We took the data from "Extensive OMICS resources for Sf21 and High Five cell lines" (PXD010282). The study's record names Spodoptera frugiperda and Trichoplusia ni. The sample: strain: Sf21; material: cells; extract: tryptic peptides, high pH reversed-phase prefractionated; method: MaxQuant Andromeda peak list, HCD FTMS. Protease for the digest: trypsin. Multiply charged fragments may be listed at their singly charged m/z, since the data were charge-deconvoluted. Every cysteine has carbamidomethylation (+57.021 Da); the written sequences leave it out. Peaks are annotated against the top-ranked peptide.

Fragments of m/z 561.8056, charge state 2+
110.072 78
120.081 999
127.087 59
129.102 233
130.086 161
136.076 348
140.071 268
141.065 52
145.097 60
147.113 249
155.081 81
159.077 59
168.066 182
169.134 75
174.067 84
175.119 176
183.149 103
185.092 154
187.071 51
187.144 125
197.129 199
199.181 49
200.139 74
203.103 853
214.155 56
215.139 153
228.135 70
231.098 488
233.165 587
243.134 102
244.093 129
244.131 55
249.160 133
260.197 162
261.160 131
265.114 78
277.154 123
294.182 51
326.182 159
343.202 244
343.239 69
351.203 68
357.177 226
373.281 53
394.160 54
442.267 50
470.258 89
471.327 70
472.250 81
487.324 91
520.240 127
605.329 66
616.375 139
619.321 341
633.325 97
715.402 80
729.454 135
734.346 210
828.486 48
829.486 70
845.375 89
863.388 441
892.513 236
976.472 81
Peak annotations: y1 +K = 147.113; y2 +I = 260.197; y3 +I = 373.281; y4 +N = 487.324; y6 +LE = 729.454; y7 +Y = 892.513; b2 +TE = 231.098; b3 +Y = 394.160; y1-H2O = 129.102; y1-NH3 = 130.086; a2 = 203.103; internal LEN = 357.177; internal LENI = 470.258; internal YLEN = 520.240; imm. Y = 136.076
Peptide matches:
- TEYLENIIK - confident
Molecular formula: C51H83N11O17
Calculated monoisotopic mass: 1121.5968 Da
Intensity explained: 33%
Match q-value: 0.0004
Stretches of unproven order: T1-E2, L4-E5